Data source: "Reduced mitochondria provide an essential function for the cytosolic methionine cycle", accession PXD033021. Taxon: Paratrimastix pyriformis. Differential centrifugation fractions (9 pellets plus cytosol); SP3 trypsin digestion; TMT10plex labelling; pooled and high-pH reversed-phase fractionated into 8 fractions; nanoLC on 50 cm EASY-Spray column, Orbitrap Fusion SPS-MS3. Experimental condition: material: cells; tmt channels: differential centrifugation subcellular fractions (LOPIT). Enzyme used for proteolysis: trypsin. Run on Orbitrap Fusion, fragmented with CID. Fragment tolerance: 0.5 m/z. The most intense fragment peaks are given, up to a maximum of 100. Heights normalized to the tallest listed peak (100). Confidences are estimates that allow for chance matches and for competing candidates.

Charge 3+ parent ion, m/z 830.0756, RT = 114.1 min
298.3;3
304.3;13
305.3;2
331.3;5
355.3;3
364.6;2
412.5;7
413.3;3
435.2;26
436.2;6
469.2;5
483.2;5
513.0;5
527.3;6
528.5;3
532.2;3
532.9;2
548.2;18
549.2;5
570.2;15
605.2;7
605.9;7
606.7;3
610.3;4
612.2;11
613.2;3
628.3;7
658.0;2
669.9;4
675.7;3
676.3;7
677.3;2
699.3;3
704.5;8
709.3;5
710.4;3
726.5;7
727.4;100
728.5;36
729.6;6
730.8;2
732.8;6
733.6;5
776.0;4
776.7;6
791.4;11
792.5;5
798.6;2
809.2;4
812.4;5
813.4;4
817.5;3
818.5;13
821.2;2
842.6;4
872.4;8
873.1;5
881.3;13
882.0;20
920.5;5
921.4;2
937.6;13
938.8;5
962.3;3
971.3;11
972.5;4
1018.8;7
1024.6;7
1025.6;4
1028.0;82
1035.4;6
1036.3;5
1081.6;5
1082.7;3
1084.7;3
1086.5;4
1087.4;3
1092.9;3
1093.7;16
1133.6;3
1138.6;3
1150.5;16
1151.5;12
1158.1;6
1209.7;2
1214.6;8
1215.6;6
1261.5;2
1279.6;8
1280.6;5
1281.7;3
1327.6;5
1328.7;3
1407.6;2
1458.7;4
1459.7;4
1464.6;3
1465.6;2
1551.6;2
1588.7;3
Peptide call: (+229.16)-TPVTVPLSGGAEDDEDQLMER (very high, 99%)
Modified residues: a TMT 6/10/11-plex tag on the N-terminus; Formula: C101[13C]4H171N26[15N]O40S; Calculated mass: 2487.2002 Da; Precursor mass error: +1.9 ppm; Backbone bonds with an ion: 17 of 20; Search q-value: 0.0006; Source protein: U4/U6.U5 tri-snRNP-associated protein 1 (PAPYR_5853, A0ABQ8UGU2); Protein's organism: Paratrimastix pyriformis; Order not shown by the fragments: P2-V3, P6-L7, E20-R21
Identified fragments: 304.3 y(2); 331.3 b(1); 435.2 y(3); 436.2 y(3) isotope; 527.3 b(3); 548.2 y(4); 549.2 y(4) isotope; 570.2 b(10)++; 610.3 b(4)-H2O; 628.3 b(4); 669.9 b(12)++; 676.3 y(5); 677.3 y(5) isotope; 704.5 y(12)++; 727.4 b(5) or b(13)++; 732.8 y(13)++; 791.4 y(6); 792.5 y(6) isotope; 881.3 y(16)++; 920.5 y(7); 921.4 y(7) isotope; 937.6 b(7); 938.8 b(7) isotope; 971.3 b(17)++; 1024.6 b(8); 1025.6 b(8) isotope; 1028.0 b(18)++; 1035.4 y(8); 1081.6 b(9); 1082.7 b(9) isotope; 1138.6 b(10); 1150.5 y(9); 1151.5 y(9) isotope; 1209.7 b(11); 1279.6 y(10); 1280.6 y(10) isotope; 1407.6 y(12); 1464.6 y(13); 1465.6 y(13) isotope; 1551.6 y(14)